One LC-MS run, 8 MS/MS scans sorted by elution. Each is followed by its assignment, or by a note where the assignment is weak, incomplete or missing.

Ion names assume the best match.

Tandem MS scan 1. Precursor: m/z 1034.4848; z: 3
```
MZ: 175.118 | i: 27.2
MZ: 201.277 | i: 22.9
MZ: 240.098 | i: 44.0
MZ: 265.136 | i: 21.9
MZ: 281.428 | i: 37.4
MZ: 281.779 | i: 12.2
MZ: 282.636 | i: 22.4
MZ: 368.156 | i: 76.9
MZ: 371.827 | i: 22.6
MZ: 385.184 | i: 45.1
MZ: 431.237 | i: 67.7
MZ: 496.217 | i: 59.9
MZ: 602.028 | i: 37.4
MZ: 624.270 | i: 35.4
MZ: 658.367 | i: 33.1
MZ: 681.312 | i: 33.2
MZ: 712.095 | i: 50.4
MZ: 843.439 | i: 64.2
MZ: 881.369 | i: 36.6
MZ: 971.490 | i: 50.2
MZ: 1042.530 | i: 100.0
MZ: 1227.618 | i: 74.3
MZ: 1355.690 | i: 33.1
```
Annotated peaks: 175.118 is y1, 240.098 is b2, 368.156 is b3, 385.184 is int. QQQ, 431.237 is y3, 496.217 is b4, 624.270 is b5, 658.367 is y5, 843.439 is y7, 881.369 is b7, 971.490 is y8, 1042.530 is y9, 1227.618 is y11, 1355.690 is y12
First choice: [-17.0265]-QQQQQQEAGGPQAQGQAQGQAQGQQVQQR [very likely]
Matched intensity: 74%
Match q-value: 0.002

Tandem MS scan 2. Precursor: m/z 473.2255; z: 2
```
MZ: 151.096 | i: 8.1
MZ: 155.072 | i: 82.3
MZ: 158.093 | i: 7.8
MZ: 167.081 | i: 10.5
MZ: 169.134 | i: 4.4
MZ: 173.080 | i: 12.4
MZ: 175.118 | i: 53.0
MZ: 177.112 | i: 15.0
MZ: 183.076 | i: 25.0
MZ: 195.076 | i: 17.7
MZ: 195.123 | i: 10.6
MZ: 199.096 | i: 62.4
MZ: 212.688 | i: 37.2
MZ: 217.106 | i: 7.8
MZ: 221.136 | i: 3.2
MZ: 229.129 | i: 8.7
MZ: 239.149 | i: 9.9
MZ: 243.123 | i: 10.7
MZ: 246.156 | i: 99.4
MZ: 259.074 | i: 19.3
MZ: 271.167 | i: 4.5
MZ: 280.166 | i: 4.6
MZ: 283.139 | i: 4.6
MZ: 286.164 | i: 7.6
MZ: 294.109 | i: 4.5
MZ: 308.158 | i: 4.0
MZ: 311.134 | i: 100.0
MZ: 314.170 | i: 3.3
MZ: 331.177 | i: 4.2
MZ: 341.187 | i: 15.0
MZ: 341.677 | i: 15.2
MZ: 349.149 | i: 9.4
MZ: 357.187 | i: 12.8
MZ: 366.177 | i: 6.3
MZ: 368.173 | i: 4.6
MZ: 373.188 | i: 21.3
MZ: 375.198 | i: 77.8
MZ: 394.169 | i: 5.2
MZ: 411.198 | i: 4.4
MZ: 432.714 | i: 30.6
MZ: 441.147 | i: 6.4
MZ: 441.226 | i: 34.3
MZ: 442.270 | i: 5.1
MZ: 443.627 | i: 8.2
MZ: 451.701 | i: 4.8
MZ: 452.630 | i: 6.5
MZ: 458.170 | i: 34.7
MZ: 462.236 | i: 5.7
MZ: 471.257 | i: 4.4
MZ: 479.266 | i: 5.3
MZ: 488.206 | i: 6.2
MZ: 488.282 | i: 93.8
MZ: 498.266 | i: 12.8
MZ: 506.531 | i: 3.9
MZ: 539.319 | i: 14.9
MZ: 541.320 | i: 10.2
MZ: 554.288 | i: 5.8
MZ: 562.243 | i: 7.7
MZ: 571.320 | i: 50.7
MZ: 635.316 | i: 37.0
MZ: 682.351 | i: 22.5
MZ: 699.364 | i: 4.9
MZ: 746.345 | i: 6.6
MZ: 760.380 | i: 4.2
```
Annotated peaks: 158.093 is y1-NH3, 175.118 is y1, 183.076 is b2, 229.129 is y2-NH3, 246.156 is y2, 283.139 is a3, 294.109 is b3-NH3, 311.134 is b3, 314.170 is int. LEA, 357.187 is y3-H2O, 373.188 is y6-H2O^2, 375.198 is y3, 394.169 is b4-CH4SO, 441.147 is b4-NH3, 441.226 is precursor-CH4SO^2, 458.170 is b4, 471.257 is y4-NH3, 488.282 is y4, 571.320 is y5-CH4SO, 635.316 is y5, 746.345 is y6-NH3
First choice: [-17.0265]-QAQM[+15.9949]LEAR [near certain]
Matched intensity: 56%
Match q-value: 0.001

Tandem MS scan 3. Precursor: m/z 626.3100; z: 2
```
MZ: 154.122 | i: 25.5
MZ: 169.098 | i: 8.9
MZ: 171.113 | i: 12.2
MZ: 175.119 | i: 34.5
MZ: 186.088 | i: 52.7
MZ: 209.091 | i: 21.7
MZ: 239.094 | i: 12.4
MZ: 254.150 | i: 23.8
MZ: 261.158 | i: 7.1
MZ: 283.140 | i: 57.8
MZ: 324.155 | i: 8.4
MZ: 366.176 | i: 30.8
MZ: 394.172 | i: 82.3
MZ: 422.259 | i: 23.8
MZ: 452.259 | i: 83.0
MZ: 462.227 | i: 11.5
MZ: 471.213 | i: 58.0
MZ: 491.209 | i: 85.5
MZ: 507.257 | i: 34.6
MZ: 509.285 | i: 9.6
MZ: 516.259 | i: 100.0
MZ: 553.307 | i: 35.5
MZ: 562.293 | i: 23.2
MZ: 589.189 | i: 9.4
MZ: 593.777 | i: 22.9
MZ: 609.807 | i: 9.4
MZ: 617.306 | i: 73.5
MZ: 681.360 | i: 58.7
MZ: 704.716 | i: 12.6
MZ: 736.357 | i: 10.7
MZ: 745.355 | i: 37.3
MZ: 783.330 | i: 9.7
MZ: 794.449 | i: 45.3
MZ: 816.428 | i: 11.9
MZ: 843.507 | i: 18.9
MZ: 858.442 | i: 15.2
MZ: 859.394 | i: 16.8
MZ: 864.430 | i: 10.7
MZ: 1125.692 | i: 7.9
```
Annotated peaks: 175.119 is y1, 209.091 is b2, 283.140 is int. PGQ, 366.176 is a4, 394.172 is b4, 452.259 is y4-CH4SO, 507.257 is b5, 516.259 is y4, 553.307 is y5-CH4SO, 617.306 is y5, 736.357 is b7, 745.355 is y6, 794.449 is y7-CH4SO, 858.442 is y7
First choice: [-17.0265]-QPGQLQTPPM[+15.9949]R [near certain]
Matched intensity: 55%
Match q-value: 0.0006

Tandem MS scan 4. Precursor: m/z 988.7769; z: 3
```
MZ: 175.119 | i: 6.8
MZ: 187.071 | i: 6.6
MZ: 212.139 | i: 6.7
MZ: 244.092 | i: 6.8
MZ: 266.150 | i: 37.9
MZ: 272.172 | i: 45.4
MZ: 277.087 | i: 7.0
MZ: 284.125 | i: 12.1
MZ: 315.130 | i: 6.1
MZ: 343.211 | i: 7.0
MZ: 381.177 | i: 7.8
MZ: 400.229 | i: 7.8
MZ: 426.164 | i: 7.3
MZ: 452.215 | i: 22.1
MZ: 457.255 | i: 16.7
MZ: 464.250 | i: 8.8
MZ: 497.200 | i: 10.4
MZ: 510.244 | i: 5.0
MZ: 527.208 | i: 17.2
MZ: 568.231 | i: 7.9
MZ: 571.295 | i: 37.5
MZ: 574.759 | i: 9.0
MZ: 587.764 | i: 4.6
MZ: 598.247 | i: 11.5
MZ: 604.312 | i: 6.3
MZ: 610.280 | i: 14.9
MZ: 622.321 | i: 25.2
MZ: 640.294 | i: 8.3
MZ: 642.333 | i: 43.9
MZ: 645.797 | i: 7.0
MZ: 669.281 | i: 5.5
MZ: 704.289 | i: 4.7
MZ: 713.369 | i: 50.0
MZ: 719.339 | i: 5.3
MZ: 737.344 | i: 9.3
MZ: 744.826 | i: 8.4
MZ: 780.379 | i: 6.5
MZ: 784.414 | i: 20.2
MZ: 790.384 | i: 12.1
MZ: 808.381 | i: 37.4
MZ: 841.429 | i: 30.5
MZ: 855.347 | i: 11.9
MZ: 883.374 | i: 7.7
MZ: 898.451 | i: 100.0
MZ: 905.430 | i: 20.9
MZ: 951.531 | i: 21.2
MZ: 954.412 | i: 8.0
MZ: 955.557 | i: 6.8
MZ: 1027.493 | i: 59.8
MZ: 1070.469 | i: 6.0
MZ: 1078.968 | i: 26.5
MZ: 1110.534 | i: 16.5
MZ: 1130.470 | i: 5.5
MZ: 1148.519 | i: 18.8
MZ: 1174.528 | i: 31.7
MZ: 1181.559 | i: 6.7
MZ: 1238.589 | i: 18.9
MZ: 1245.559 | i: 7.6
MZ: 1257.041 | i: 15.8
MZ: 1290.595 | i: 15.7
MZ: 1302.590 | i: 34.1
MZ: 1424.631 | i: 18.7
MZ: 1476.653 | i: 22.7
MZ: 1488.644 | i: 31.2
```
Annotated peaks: 175.119 is y1, 187.071 is b2, 244.092 is int. ADG, 266.150 is int. APP, 272.172 is y2, 277.087 is int. M[+15.9949]E, 284.125 is b3, 315.130 is int. GGEA, 343.211 is y3, 381.177 is b4, 400.229 is y4, 452.215 is b5, 457.255 is y5, 464.250 is int. PPAPT, 527.208 is int. PADGGE, 571.295 is y6, 587.764 is y13^2, 642.333 is y7, 713.369 is y8, 719.339 is b8-H2O, 737.344 is b8, 744.826 is y17^2, 784.414 is y9, 790.384 is b9-H2O, 808.381 is b9, 841.429 is y10, 898.451 is y11, 905.430 is b10, 1027.493 is y12, 1070.469 is y25-NH3^2, 1078.968 is y25^2, 1110.534 is y13-CH4SO, 1148.519 is b13, 1174.528 is y13, 1181.559 is y14-CH4SO, 1238.589 is y15-CH4SO, 1245.559 is y14, 1257.041 is y29^2, 1302.590 is y15, 1476.653 is b17, 1488.644 is y17
First choice: DAPPAPTSAPADGGEAAGEGAM[+15.9949]EGGAAANGGAPR [near certain]
Matched intensity: 79%
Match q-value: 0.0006

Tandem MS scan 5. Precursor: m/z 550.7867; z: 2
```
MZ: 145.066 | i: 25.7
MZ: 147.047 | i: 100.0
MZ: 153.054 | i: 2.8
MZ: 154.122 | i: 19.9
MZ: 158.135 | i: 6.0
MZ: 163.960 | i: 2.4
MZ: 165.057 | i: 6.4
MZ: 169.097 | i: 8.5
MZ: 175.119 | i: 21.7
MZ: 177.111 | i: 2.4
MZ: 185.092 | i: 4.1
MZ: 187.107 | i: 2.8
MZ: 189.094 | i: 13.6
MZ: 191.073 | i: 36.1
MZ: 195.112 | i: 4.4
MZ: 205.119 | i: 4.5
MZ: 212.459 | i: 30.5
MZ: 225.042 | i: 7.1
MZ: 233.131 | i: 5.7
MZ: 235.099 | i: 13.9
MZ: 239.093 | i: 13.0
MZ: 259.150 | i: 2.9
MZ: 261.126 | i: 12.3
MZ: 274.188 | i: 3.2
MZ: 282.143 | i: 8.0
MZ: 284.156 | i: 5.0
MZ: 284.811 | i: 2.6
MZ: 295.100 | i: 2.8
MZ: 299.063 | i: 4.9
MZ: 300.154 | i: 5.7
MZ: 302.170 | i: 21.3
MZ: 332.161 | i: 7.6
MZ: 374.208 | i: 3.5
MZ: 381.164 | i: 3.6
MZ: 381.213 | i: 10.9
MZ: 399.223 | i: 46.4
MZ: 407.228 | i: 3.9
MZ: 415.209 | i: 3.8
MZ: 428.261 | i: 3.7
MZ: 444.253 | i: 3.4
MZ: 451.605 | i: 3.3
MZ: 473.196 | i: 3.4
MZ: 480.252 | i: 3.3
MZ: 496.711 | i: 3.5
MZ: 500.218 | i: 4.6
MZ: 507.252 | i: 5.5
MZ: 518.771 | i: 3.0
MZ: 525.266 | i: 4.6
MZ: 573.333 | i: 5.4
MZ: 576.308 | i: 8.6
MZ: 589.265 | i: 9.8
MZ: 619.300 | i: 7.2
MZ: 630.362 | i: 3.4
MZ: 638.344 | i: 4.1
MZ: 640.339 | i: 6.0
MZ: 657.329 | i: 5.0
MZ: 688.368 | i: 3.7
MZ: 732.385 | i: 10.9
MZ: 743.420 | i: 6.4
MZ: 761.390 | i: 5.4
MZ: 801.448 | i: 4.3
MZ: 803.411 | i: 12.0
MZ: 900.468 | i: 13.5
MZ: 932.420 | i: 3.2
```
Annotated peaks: 187.107 is y2-H2O, 205.119 is y2, 233.131 is a2, 261.126 is b2, 282.143 is int. PPS, 284.156 is y3-H2O, 302.170 is y3, 332.161 is b3, 381.213 is y4-H2O, 399.223 is y4, 500.218 is b5-H2O, 525.266 is b6-CH4SO, 589.265 is b6
First choice: M[+15.9949]LAEGALPPSV [very likely]
Matched intensity: 23%
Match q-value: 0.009

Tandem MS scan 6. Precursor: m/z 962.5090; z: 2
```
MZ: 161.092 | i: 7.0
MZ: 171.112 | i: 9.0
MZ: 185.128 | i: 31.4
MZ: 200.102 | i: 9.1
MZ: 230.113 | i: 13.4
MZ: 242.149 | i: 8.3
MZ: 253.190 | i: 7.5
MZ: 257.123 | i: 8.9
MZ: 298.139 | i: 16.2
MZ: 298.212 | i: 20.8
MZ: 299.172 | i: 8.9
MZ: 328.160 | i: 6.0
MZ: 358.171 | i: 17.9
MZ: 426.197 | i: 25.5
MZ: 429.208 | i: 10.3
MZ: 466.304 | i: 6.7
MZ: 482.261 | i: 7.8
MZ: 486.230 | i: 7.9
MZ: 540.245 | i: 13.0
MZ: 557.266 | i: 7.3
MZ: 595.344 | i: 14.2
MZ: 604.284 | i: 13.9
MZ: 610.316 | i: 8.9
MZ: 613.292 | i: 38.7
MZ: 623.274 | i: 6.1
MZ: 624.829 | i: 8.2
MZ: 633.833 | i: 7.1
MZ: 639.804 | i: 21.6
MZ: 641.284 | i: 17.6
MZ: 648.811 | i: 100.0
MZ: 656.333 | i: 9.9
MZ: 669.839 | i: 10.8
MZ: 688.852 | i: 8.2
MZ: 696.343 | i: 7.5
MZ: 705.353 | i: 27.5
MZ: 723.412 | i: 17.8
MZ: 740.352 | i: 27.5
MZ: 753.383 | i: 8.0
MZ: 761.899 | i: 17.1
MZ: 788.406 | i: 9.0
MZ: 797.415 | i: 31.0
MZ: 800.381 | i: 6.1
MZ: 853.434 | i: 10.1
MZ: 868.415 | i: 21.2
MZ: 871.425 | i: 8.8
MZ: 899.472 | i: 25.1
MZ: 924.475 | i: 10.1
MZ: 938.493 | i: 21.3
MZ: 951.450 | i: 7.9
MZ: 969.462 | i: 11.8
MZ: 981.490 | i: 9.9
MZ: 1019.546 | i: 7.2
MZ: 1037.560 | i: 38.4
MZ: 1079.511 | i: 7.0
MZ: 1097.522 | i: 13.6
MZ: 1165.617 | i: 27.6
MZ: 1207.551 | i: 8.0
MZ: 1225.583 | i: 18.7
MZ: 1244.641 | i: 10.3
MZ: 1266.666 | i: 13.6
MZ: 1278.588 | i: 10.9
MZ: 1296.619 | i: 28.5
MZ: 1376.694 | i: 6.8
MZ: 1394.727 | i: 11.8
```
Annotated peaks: 161.092 is y2, 185.128 is b2, 242.149 is int. AVA, 298.139 is int. PAE, 298.212 is b3, 299.172 is int. QAV, 328.160 is int. QQA, 358.171 is int. QTQ, 426.197 is int. PAEQ, 429.208 is int. TQQA, 466.304 is b5, 486.230 is int. QTQQ, 595.344 is b6, 641.284 is int. PAEQSQ, 938.493 is b9, 1019.546 is b10-H2O, 1037.560 is b10, 1165.617 is b11, 1266.666 is b12, 1394.727 is b13
First choice: LALPAEQSQVQTQQAVAAA [near certain]
Matched intensity: 32%
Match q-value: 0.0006

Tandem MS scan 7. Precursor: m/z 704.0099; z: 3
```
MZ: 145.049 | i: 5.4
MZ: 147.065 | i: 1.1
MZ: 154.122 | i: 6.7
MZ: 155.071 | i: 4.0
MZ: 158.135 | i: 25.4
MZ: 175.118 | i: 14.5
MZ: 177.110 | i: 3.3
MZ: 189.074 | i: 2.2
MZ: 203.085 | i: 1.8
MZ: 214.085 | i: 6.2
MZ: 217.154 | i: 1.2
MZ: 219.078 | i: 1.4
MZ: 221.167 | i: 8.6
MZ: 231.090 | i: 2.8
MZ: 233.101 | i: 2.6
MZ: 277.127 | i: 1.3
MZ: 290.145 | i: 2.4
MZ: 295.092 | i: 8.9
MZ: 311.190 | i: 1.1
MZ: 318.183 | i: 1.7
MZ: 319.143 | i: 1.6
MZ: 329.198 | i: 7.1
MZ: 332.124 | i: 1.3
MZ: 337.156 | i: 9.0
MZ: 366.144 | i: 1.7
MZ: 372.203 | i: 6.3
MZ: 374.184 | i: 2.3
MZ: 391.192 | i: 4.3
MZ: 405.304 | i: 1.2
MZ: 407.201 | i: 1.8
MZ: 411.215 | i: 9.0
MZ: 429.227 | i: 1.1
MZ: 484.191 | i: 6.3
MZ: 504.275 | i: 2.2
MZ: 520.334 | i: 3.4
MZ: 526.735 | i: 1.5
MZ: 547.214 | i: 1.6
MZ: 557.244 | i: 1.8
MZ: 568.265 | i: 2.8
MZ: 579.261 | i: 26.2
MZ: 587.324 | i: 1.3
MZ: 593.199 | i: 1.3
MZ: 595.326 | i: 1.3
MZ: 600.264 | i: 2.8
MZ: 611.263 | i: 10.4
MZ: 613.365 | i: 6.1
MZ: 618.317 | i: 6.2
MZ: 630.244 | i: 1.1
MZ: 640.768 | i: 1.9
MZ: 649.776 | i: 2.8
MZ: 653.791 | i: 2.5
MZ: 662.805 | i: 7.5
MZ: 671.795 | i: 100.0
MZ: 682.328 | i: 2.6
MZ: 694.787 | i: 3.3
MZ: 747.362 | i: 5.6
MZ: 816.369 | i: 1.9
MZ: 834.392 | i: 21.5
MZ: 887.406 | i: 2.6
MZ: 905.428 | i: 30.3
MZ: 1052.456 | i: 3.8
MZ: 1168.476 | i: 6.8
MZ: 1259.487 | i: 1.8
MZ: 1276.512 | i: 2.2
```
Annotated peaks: no assignments
First choice: no confident match

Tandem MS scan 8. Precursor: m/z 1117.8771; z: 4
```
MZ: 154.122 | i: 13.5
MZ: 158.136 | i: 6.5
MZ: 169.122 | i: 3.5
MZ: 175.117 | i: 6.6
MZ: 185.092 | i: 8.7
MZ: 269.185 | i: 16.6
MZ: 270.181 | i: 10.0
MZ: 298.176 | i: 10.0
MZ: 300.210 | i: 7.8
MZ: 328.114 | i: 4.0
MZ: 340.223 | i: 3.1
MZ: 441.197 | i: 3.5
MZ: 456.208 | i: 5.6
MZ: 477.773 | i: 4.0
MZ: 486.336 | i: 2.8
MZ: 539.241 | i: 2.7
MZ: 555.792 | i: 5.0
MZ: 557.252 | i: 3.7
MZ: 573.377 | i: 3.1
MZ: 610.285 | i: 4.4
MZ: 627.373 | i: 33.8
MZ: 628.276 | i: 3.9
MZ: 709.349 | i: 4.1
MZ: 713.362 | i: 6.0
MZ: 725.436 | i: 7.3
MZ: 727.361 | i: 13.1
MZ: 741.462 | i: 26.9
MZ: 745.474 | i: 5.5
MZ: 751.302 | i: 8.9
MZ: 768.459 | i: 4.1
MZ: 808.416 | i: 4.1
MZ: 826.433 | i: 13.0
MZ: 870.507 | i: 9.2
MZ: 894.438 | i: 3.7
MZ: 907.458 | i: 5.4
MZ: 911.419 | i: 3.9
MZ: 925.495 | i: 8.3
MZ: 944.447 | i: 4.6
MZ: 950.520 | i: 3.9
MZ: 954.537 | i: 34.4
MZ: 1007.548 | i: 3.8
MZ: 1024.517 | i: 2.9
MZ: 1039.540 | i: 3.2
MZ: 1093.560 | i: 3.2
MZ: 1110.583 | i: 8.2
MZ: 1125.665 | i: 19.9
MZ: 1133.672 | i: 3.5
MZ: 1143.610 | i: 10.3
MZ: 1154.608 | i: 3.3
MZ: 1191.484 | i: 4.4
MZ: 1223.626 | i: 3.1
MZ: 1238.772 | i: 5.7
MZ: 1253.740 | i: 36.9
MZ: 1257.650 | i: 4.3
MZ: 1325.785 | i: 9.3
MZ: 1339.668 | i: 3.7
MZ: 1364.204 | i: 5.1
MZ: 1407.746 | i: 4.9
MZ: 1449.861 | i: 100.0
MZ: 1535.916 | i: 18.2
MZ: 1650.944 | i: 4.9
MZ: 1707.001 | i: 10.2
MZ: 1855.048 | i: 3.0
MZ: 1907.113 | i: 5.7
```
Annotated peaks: no assignments
First choice: no reliable match

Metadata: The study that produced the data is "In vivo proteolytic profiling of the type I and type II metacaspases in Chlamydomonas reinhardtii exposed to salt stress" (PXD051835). Species sampled: Chlamydomonas reinhardtii. Digestion enzyme: trypsin. The peptides were measured on Q Exactive HF.